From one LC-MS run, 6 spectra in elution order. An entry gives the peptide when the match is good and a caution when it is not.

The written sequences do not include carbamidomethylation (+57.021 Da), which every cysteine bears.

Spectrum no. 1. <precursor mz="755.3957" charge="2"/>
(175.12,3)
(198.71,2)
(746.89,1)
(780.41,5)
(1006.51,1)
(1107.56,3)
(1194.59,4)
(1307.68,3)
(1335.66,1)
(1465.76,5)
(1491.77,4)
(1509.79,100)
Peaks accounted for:
175.12: y1 +R
780.41: y6
1335.66: b12
1006.51: y8-NH3
1107.56: y9-NH3
1194.59: y10-NH3
1307.68: a12
746.89: precursor-NH3^2
1509.79: precursor
Matches:
1. VAQSTSRPYITMR: about even
Precursor neutral mass: 1508.777 Da

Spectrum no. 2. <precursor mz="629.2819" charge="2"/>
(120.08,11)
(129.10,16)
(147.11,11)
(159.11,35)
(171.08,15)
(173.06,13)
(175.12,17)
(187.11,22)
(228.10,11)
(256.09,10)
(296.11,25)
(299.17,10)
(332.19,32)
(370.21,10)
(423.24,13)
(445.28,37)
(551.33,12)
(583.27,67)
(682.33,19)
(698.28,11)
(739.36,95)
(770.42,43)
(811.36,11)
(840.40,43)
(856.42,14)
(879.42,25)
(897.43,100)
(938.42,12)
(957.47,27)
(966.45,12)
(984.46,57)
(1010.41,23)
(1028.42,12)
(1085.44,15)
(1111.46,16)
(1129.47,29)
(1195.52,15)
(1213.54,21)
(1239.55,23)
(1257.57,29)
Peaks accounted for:
175.12: y1 +R
423.24: y3 +FT
583.27: y4 +C
682.33: y5 +V
739.36: y6 +G
840.40: y7 +T
897.43: y8 +G
984.46: y9 +S
173.06: b2 +GD
879.42: y8-H2O
966.45: y9-H2O
256.09: b3-H2O
120.08: immonium F
Matches:
1. GDTSGTGVCFTR: almost certain
Precursor mass error: +2.9 ppm
Bonds covered: 9 of 11
Precursor neutral mass: 1256.549 Da

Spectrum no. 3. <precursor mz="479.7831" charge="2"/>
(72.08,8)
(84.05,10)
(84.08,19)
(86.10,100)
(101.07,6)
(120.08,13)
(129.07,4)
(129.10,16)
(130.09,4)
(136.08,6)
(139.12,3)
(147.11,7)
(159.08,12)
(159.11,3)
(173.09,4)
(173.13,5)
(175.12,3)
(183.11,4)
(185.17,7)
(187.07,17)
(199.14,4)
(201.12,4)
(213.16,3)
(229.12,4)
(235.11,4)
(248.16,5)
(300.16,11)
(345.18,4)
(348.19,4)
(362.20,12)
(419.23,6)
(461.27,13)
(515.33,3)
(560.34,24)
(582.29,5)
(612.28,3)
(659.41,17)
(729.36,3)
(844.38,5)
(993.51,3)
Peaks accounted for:
147.11: y1 +K
248.16: y2 +T
362.20: y3 +N
461.27: y4 +V
560.34: y5 +V
659.41: y6 +V
187.07: b2 +DA
300.16: b3 +L
129.10: y1-H2O
130.09: y1-NH3
345.18: y3-NH3
159.08: a2
185.17: internal LV-CO
199.14: internal VV
213.16: internal LV
72.08: immonium V
84.08: immonium K-NH3
86.10: immonium L/I
Matches:
1. DALVVVNTK: almost certain
Precursor mass error: +2.2 ppm
Bonds covered: 7 of 8
Precursor neutral mass: 957.552 Da

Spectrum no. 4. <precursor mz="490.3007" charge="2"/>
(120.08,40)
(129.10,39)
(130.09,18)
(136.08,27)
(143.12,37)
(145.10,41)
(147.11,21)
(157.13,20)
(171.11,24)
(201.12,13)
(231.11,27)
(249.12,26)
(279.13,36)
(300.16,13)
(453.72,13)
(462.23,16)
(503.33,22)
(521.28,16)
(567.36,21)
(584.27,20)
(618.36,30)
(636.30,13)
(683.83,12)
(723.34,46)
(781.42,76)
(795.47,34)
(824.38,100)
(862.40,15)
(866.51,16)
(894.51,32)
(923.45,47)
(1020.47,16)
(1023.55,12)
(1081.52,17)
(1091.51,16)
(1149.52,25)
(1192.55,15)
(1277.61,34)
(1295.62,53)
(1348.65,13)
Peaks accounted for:
147.11: y1 +K
567.36: y5
795.47: y7 +DI
866.51: y8 +A
300.16: b3 +LAD
129.10: y1-H2O
130.09: y1-NH3
157.13: a2
Matches:
1. LADIGLHLK: highly likely
Precursor mass error: +0.6 ppm
Bonds covered: 5 of 8
Precursor neutral mass: 978.587 Da
Apparently also in the isolation window: LGGDTEIYDSLRK (3+, m/z 489.59): b2 171.11, y4 503.33, y5 618.36, y6 781.42, y7 894.51, y8 1023.55

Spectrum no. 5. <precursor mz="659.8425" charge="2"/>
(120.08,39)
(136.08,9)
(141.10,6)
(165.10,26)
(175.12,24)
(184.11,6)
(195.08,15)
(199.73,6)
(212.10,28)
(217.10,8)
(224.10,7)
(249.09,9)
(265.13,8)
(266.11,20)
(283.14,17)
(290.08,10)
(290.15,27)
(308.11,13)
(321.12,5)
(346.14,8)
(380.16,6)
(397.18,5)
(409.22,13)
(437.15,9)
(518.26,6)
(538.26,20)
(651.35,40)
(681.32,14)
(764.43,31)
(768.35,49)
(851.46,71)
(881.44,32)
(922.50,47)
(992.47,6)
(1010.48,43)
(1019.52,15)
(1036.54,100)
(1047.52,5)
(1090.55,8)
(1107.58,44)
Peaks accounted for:
175.12: y1 +R
409.22: y3 +SF
538.26: y4 +E
651.35: y5 +I
764.43: y6 +L
851.46: y7 +S
922.50: y8 +A
1036.54: y9 +N
1107.58: y10 +A
212.10: b2 +NP
283.14: b3 +A
397.18: b4 +N
1019.52: y9-NH3
1090.55: y10-NH3
195.08: b2-NH3
265.13: b3-H2O
266.11: b3-NH3
380.16: b4-NH3
184.11: a2
120.08: immonium F
Matches:
1. NPANASLIESFR: almost certain
Precursor mass error: +2.1 ppm
Bonds covered: 9 of 11
Precursor neutral mass: 1317.670 Da

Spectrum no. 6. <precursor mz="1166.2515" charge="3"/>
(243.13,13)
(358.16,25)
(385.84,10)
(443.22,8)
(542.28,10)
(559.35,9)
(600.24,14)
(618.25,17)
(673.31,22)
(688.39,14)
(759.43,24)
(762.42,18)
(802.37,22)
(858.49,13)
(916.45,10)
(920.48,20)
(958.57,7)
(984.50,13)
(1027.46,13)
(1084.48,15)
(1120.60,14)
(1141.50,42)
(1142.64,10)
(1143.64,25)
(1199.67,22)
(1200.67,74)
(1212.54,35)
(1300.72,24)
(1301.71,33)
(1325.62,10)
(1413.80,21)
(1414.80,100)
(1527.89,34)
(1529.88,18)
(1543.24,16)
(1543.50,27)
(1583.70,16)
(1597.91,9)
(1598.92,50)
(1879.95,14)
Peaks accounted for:
443.22: y3 +HMR
673.31: y5 +TE
1027.46: y9
1084.48: y10 +G
1141.50: y11 +G
1212.54: y12 +A
1325.62: y13 +L
1583.70: y15 +EE
Matches:
1. GGVPAVKPELFEQTLAYIEELAGGPAADTEHMR: highly likely
Precursor mass error: -0.5 ppm
Bonds covered: 8 of 32
Precursor neutral mass: 3495.733 Da

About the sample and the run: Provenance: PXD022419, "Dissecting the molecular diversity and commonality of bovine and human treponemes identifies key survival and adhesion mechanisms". The sample: organism: Treponema phagedenis; material: cell pellet. The digestion used trypsin. Data were collected on Q Exactive.